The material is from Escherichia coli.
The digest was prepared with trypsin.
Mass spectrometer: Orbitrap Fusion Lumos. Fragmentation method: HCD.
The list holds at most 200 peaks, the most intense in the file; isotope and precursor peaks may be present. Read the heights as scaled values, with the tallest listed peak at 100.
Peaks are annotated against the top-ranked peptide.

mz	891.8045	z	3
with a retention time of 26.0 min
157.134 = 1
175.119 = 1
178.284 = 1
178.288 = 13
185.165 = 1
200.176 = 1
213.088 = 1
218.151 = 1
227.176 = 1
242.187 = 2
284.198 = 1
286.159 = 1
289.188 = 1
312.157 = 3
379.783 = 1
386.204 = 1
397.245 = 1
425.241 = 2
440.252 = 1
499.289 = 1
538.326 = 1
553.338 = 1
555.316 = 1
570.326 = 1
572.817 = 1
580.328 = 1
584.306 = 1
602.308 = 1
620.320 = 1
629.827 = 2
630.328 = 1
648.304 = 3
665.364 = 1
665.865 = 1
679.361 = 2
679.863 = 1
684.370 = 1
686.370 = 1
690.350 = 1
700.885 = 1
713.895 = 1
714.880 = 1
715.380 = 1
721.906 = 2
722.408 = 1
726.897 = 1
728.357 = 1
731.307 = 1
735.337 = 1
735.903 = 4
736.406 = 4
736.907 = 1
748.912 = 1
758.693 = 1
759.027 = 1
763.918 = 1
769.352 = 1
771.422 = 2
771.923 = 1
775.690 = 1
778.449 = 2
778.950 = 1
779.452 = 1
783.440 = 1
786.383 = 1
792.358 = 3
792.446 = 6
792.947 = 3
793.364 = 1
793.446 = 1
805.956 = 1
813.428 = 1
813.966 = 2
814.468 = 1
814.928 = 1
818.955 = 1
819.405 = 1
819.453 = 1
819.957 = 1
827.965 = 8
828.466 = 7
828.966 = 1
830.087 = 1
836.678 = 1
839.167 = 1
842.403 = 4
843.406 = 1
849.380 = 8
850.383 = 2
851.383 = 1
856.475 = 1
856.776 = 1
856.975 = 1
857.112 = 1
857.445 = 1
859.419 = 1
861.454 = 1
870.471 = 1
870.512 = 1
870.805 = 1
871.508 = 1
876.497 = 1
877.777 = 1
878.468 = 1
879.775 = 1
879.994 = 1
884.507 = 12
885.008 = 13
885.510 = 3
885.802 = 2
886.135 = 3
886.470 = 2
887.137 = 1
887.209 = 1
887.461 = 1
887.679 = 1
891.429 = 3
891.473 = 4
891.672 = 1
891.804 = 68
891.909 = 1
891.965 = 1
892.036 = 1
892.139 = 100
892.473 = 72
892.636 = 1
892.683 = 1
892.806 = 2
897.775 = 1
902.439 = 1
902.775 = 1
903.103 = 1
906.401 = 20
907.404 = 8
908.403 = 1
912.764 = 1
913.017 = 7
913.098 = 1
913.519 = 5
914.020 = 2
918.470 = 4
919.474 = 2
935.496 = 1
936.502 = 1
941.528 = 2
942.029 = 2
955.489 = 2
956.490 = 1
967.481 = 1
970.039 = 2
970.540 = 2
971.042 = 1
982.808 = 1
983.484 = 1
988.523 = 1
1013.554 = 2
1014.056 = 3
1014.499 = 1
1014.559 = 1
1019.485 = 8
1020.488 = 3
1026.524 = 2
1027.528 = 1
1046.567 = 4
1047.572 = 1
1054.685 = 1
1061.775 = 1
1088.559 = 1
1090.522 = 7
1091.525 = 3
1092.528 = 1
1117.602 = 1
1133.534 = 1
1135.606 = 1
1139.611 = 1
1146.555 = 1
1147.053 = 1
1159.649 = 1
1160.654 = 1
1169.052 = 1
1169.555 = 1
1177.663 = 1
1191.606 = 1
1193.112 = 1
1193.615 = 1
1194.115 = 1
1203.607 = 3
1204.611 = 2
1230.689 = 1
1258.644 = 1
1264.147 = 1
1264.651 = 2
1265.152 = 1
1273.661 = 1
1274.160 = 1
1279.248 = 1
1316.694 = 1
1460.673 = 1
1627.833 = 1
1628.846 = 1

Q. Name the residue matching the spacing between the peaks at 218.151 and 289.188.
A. Measured gap 71.037 versus residue mass 71.037: a match to alanine (A).

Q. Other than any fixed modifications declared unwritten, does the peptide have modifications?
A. Yes, it carries oxidation on M23.

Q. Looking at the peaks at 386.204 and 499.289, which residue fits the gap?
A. Between the peaks lies a gap of 113.085, matching leucine or isoleucine (L/I), for which the residue mass is 113.084.

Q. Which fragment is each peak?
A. y2 (218.151); y3 (289.188); y6 (648.304); y7 (735.337); y8 (792.358); y9 (849.380); y10 (906.401); y11 (1019.485); y12 (1090.522); y13 (1203.607); y13²⁺ (602.308); y14 (1316.694); y17 (1627.833); y18²⁺ (878.468); b4 (386.204); b5 (499.289); b6 (570.326); b7 (684.370); b9 (918.470); b10 (1046.567); b12 (1258.644); b12²⁺ (629.827); b13²⁺ (679.361); b14²⁺ (735.903); b15²⁺ (792.446); b16²⁺ (827.965); b17²⁺ (884.507); b18²⁺ (913.017); b19²⁺ (941.528); b20²⁺ (970.039); b21²⁺ (1013.554); b23²⁺ (1135.606); b24²⁺ (1193.112); b26²⁺ (1264.147); y6-CH4SO (584.306); y8-CH4SO (728.357); y10-CH4SO (842.403); y11-CH4SO (955.489); y12-CH4SO (1026.524); y13-CH4SO (1139.611); y26-NH3²⁺ (1264.651); b14-H2O²⁺ (726.897); b15-H2O²⁺ (783.440); b16-H2O²⁺ (818.955); prec-CH4SO³⁺ (870.471); prec-H2O³⁺ (885.802); prec³⁺ (891.804); internal PD (213.088); internal II (227.176); internal PDV (312.157); internal PDVI (425.241); internal KPDV (440.252); internal PDVII (538.326); b12²⁺ 13C (630.328); b13²⁺ 13C (679.863); b14²⁺ 13C (736.406); b14²⁺ 13C2 (736.907); b15²⁺ 13C (792.947); y8 13C (793.364); b15²⁺ 13C2 (793.446); b16-H2O²⁺ 13C (819.453); b16-H2O²⁺ 13C2 (819.957); b16²⁺ 13C (828.466); b16²⁺ 13C2 (828.966); y10-CH4SO 13C (843.406); y9 13C (850.383); y9 13C2 (851.383); prec-CH4SO³⁺ 13C (870.805); b17²⁺ 13C (885.008); b17²⁺ 13C2 (885.510); prec-H2O³⁺ 13C (886.135); prec-H2O³⁺ 13C2 (886.470); y10 13C (907.404); y10 13C2 (908.403); b18²⁺ 13C (913.519); b18²⁺ 13C2 (914.020); b9 13C (919.474); b19²⁺ 13C (942.029); y11-CH4SO 13C (956.490); b20²⁺ 13C (970.540); b20²⁺ 13C2 (971.042); b21²⁺ 13C (1014.056); b21²⁺ 13C2 (1014.559); y11 13C (1020.488); y12-CH4SO 13C (1027.528); b10 13C (1047.572); y12 13C (1091.525); y12 13C2 (1092.528); b24²⁺ 13C (1193.615); b24²⁺ 13C2 (1194.115); y13 13C (1204.611); y26-NH3²⁺ 13C (1265.152); y17 13C (1628.846)

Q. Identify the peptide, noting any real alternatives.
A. KGAELANSFKPDVIIALGGGSPM[Oxidation]DAAK, 99%

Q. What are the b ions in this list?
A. b4, b5, b6, b7, b9, b10, b12, b13, b14, b15, b16, b17, b18, b19, b20, b21, b23, b24 and b26.